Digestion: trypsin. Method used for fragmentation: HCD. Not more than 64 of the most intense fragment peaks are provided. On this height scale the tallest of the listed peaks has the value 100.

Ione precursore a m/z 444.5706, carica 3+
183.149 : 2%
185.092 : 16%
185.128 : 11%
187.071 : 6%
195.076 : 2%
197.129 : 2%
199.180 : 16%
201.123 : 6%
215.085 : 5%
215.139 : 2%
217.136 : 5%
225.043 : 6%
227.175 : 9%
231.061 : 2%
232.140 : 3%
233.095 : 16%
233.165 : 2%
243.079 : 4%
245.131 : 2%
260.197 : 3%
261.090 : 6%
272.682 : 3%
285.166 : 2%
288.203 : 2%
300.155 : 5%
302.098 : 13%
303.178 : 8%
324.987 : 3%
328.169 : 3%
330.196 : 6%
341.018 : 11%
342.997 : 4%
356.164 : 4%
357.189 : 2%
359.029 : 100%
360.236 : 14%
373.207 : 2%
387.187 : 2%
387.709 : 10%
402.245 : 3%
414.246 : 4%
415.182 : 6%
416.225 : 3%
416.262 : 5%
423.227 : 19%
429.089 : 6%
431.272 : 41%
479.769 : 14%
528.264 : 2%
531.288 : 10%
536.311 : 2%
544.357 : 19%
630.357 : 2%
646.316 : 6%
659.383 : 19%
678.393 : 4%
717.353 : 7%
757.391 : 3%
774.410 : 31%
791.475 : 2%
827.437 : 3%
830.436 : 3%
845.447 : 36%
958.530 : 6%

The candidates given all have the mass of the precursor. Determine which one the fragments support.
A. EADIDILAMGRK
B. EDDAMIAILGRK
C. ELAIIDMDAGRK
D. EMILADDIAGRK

D

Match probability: 0.99
Peaks accounted for:
- y3 +GRK, 360.236
- y4 +A, 431.272
- y5 +I, 544.357
- y5^2, 272.682
- y6 +D, 659.383
- y6^2, 330.196
- y7 +D, 774.410
- y7^2, 387.709
- y8 +A, 845.447
- y8^2, 423.227
- y9 +L, 958.530
- y9^2, 479.769
- y10^2 +I, 536.311
- b2 +EM, 261.090
- y4-17, 414.246
- y8-18, 827.437
- b2-18, 243.079
- b3-18, 356.164
- a2, 233.095
- LA internal, 185.128
- AD internal, 187.071
- IL-28 internal, 199.180
- MI-28 internal, 217.136
- IL internal, 227.175
- DD internal, 231.061
- MI internal, 245.131
- AGR internal, 285.166
- LAD internal, 300.155
- ADD internal, 302.098
- LADD internal, 415.182